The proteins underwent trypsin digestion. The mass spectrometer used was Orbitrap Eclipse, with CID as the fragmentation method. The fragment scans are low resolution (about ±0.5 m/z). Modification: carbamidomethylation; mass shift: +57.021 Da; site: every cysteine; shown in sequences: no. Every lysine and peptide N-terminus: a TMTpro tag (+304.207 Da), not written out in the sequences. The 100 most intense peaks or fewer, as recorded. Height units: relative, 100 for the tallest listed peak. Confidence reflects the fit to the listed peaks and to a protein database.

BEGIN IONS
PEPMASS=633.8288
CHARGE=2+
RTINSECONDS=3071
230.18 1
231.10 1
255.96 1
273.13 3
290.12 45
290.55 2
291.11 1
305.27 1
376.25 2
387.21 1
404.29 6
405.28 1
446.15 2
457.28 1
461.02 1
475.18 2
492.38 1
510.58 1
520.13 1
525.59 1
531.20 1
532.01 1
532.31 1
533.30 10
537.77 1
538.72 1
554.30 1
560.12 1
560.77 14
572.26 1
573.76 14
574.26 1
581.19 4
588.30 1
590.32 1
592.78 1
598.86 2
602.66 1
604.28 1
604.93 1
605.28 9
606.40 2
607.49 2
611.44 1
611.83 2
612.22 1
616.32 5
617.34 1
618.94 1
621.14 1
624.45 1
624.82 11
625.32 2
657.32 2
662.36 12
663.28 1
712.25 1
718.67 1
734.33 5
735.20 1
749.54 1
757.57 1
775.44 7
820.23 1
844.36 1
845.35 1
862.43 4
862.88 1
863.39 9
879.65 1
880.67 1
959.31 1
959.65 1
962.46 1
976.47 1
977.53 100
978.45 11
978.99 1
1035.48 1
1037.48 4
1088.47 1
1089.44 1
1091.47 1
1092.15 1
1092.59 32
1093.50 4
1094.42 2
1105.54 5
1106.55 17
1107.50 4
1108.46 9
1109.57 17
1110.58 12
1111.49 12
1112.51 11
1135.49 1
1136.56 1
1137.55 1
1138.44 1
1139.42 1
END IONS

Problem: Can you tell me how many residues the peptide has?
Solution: The peptide is 8 residues long.

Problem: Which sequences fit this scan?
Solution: VEELSDDR, probability 0.99

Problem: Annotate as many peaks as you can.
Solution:
y2-NH3	273.13
y2	290.12
b1	404.29
b1 isotope	405.28
y4-NH3	475.18
b2	533.30
y5	605.28
y5 isotope	606.40
precursor-H2O²⁺	624.82
b3	662.36
b3 isotope	663.28
y6	734.33
y6 isotope	735.20
b4	775.44
b5	862.43
y7	863.39
b6	977.53
b6 isotope	978.45
b7	1092.59
b7 isotope	1093.50

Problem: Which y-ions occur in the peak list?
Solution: y2, y5, y6 and y7.

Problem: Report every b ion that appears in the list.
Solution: b1, b2, b3, b4, b5, b6 and b7.

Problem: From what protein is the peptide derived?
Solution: tRNA threonylcarbamoyladenosine biosynthesis protein TsaE (KY5_4837, A0A291QEJ5), residues 125 to 132.

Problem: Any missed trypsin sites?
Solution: No missed cleavages.